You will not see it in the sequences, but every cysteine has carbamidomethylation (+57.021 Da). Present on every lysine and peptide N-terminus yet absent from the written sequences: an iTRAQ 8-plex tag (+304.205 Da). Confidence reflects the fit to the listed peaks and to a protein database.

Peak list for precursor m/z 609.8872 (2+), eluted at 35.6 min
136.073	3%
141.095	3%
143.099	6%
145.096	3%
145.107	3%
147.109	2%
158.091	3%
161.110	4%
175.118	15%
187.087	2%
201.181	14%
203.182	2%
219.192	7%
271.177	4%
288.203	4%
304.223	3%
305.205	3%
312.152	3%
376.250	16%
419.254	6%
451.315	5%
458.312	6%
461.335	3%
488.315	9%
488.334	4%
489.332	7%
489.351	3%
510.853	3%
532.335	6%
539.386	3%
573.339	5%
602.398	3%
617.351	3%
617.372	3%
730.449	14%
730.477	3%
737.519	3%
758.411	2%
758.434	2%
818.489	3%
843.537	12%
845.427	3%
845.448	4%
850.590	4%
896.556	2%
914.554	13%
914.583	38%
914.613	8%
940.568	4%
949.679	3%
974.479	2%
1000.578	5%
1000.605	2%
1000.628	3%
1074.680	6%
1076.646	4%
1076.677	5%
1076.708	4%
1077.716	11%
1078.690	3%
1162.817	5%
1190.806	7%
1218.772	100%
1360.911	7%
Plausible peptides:
* AIIESLIR, 0.50
* AIIESILR, 0.50
Leucine and isoleucine cannot be told apart here.
Precursor neutral mass: 1217.760 Da
Assignments, taking the likeliest candidate: 158.091 y1-NH3, 175.118 y1, 271.177 y2-NH3, 288.203 y2, 376.250 b1, 461.335 a2, 488.315 y4, 489.332 b2, 617.372 y5, 730.449 y6, 818.489 b5, 843.537 y7, 1218.772 prec
Another precursor seems to contribute: KLVAGLLGVESGQDAVIR, charge 4, m/z 609.12; its peaks: 573.339 y5, 758.411 y7, 845.448 y8, 1077.716 b5, 1190.806 b6, 1360.911 b8

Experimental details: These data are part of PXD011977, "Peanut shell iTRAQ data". In terms of species, the sample is from Arachis hypogaea. Experimental condition: run type: fraction series; material: shell; extract: high-pH reversed-phase peptide fraction; itraq channels: mixed treatment conditions. Enzyme: trypsin. MS instrument: TripleTOF 5600.